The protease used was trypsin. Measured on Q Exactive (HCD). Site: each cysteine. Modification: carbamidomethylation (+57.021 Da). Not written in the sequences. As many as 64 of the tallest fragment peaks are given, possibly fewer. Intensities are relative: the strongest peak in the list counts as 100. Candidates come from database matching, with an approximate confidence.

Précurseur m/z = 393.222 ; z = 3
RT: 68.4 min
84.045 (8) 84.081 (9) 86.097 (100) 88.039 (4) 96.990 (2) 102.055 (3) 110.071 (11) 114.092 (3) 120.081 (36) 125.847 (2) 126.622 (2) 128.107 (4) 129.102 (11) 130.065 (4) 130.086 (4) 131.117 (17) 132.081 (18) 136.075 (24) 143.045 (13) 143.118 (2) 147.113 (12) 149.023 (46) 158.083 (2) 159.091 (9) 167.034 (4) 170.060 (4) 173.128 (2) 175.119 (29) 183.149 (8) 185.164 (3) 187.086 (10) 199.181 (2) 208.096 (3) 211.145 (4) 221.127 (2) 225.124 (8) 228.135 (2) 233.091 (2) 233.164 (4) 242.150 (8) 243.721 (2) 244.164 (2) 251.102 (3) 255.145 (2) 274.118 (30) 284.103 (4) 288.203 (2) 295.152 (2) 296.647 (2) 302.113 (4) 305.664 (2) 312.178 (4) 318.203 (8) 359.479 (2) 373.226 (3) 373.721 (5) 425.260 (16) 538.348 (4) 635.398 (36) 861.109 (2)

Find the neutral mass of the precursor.
1176.644 Da, from (m/z − 1.00728) × 3.

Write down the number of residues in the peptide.
Number of residues: 9.

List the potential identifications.
DWLQPLLHR
Confidence: confident
Other possibilities: none found

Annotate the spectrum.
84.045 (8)[Q-NH3 immonium] 84.081 (9)[?] 86.097 (100)[L/I immonium] 88.039 (4)[a1] 96.990 (2)[?] 102.055 (3)[?] 110.071 (11)[H immonium] 114.092 (3)[?] 120.081 (36)[?] 125.847 (2)[?] 126.622 (2)[?] 128.107 (4)[?] 129.102 (11)[?] 130.065 (4)[?] 130.086 (4)[?] 131.117 (17)[?] 132.081 (18)[?] 136.075 (24)[?] 143.045 (13)[?] 143.118 (2)[?] 147.113 (12)[?] 149.023 (46)[?] 158.083 (2)[?] 159.091 (9)[W immonium] 167.034 (4)[?] 170.060 (4)[?] 173.128 (2)[?] 175.119 (29)[y1] 183.149 (8)[internal PL-CO] 185.164 (3)[?] 187.086 (10)[?] 199.181 (2)[?] 208.096 (3)[?] 211.145 (4)[internal PL] 221.127 (2)[?] 225.124 (8)[?] 228.135 (2)[?] 233.091 (2)[?] 233.164 (4)[?] 242.150 (8)[internal LQ] 243.721 (2)[?] 244.164 (2)[?] 251.102 (3)[?] 255.145 (2)[?] 274.118 (30)[a2] 284.103 (4)[b2-H2O] 288.203 (2)[?] 295.152 (2)[y2-NH3] 296.647 (2)[?] 302.113 (4)[b2] 305.664 (2)[?] 312.178 (4)[y2] 318.203 (8)[y5^2] 359.479 (2)[?] 373.226 (3)[?] 373.721 (5)[y6-NH3^2] 425.260 (16)[y3] 538.348 (4)[y4] 635.398 (36)[y5] 861.109 (2)[?]